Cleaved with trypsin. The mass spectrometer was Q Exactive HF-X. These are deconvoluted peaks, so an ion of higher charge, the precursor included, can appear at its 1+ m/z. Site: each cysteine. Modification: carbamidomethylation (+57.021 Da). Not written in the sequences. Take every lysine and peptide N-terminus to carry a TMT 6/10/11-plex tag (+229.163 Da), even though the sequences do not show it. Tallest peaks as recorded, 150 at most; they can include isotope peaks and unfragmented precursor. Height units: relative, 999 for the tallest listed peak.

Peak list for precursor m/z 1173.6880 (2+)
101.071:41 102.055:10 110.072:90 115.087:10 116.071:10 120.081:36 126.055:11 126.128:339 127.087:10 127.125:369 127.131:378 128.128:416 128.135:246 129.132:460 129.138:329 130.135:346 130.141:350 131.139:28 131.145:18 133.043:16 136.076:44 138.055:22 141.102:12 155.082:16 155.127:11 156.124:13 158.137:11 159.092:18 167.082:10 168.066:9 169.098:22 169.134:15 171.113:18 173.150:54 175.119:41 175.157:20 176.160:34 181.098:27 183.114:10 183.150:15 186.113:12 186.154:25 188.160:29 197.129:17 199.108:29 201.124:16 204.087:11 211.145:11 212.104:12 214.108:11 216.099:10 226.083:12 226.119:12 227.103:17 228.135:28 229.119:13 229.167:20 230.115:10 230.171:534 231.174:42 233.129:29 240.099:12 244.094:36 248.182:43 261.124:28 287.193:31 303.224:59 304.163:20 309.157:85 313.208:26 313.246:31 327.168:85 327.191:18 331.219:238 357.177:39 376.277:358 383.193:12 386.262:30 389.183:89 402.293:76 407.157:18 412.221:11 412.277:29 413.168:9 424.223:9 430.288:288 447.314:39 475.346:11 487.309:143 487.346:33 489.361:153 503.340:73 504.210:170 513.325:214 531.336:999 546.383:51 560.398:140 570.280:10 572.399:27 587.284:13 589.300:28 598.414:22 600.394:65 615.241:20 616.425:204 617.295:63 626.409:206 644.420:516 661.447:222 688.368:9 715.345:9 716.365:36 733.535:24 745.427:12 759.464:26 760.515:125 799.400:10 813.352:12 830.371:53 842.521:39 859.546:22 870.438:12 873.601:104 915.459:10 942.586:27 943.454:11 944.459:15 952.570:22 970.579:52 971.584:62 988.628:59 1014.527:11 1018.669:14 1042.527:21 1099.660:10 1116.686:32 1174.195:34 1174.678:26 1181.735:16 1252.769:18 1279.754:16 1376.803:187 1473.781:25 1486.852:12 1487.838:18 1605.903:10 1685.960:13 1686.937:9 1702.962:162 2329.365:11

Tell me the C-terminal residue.
Lysine (K).

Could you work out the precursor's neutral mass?
(m/z − 1.00728) × 2 = 2345.361 Da.

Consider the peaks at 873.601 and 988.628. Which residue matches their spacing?
The difference is 115.027, which corresponds to aspartate (D), residue mass 115.027.

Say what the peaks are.
101.071: Q immonium
126.128: tag reporter
127.125: tag reporter
127.131: tag reporter
128.128: tag reporter
128.135: tag reporter
129.132: tag reporter
129.138: tag reporter
130.135: tag reporter
130.141: tag reporter
131.139: tag reporter
131.145: tag reporter
136.076: Y immonium
171.113: PT-CO internal
181.098: PT-H2O internal
183.114: VT-H2O internal
183.150: IP-CO internal
199.108: PT internal
201.124: VT internal
211.145: IP internal
212.104: TQ-H2O internal
216.099: QD-CO internal
226.119: QP internal
229.119: DI internal
230.115: TQ internal
230.171: whole tag
231.174: whole tag isotope
233.129: PY-CO internal
244.094: QD internal
261.124: PY internal
303.224: a1
309.157: PTQ-H2O internal
327.168: PTQ internal
331.219: b1
357.177: QDI internal
376.277: y1
389.183: QPY internal
402.293: a2
407.157: YQD internal
412.277: b2-H2O
424.223: PTQP internal
430.288: b2
489.361: y2
503.340: a3
504.210: PYQD internal
513.325: b3-H2O
531.336: b3
560.398: y3
587.284: PTQPY internal
616.425: a4
617.295: PYQDI internal
626.409: b4-H2O
644.420: b4
661.447: y4
715.345: PTQPYQ internal
716.365: PYQDIV internal
760.515: y5
842.521: b6
873.601: y6
942.586: a7
952.570: b7-H2O
970.579: b7
971.584: b7 isotope
988.628: y7
1099.660: y8-NH3
1116.686: y8
1279.754: y9
1376.803: y10
1473.781: b11
1486.852: y11-H2O
1487.838: y11-NH3
1605.903: y12
1702.962: y13

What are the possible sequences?
#1 TVTIPTQPYQDIVTALK: 0.99

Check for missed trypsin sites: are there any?
Missed cleavages: none.